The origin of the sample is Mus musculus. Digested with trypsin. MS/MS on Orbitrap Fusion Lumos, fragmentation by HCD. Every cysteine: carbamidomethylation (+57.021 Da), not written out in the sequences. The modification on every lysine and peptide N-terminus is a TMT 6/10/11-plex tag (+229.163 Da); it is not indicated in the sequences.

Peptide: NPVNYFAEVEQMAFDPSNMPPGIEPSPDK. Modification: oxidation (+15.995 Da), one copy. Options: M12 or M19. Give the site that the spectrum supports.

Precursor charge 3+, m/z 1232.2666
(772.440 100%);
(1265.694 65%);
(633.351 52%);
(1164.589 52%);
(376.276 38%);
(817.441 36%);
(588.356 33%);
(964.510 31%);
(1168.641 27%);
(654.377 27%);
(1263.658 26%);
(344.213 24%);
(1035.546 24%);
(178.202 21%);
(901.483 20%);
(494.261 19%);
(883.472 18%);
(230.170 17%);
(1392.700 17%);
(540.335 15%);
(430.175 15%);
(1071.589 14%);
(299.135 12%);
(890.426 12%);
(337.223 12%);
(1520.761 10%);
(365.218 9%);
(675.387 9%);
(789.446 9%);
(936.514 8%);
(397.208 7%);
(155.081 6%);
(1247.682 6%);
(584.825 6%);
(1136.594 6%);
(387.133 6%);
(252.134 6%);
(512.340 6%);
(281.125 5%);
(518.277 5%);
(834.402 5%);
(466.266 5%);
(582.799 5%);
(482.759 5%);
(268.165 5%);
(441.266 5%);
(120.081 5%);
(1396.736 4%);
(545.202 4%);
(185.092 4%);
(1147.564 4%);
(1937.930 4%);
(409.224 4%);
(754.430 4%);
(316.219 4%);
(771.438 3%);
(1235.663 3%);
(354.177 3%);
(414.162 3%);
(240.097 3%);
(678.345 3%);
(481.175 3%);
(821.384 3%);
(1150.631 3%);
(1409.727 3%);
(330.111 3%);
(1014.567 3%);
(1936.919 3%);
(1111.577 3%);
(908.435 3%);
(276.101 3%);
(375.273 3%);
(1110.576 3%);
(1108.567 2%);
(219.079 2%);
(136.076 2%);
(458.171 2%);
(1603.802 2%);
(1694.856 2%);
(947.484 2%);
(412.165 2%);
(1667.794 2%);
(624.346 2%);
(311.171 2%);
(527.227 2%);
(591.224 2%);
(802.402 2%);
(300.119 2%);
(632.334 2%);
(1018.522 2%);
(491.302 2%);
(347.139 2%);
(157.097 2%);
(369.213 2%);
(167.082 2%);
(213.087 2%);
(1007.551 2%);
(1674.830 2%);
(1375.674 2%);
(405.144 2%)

With the modification at M12, the peptide reads NPVNYFAEVEQM(+15.99)AFDPSNMPPGIEPSPDK. y11+ at 1396.736 and y14+ at 1694.856: consistent with M12, not with M19.

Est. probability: 99%
Interpreted peaks:
  376.276 y1+
  491.302 y2+
  588.356 y3+
  675.387 y4+
  772.440 y5+
  901.483 y6+
  1014.567 y7+
  1071.589 y8+
  1168.641 y9+
  584.825 y9++
  1265.694 y10+
  633.351 y10++
  1396.736 y11+
  1694.856 y14+
  344.213 b1+
  441.266 b2+
  540.335 b3+
  654.377 b4+
  817.441 b5+
  964.510 b6+
  1035.546 b7+
  1164.589 b8+
  1263.658 b9+
  1392.700 b10+
  1520.761 b11+
  1667.794 b12+
  754.430 y5-H2O+
  883.472 y6-H2O+
  1150.631 y9-H2O+
  1247.682 y10-H2O+
  624.346 y10-H2O++
  947.484 b6-NH3+
  1018.522 b7-NH3+
  1147.564 b8-NH3+
  1375.674 b10-NH3+
  1603.802 b12-CH4SO+
  1674.830 b13-CH4SO+
  1936.919 b15-CH4SO+
  316.219 a1+
  512.340 a3+
  789.446 a5+
  936.514 a6+
  1007.551 a7+
  1136.594 a8+
  1235.663 a9+
  155.081 int(PG)
  157.097 int(PS-CO)
  167.082 int(PS-H2O)
  185.092 int(PS)
  213.087 int(DP)
  219.079 int(M(+15.99)A)
  252.134 int(PPG)
  268.165 int(PGI)
  276.101 int(QM(+15.99))
  281.125 int(PSN-H2O)
  299.135 int(PSN)
  300.119 int(DPS)
  311.171 int(PVN)
  347.139 int(QM(+15.99)A)
  365.218 int(PPGI)
  387.133 int(EQM(+15.99)-H2O)
  397.208 int(PGIE)
  405.144 int(EQM(+15.99))
  414.162 int(DPSN)
  430.175 int(PSNM)
  481.175 int(M(+15.99)AFD)
  494.261 int(PPGIE)
  527.227 int(PSNMP)
  120.081 imm(F)
  136.076 imm(Y)
  230.170 cleaved tag
  1937.930 b15-CH4SO+ M+1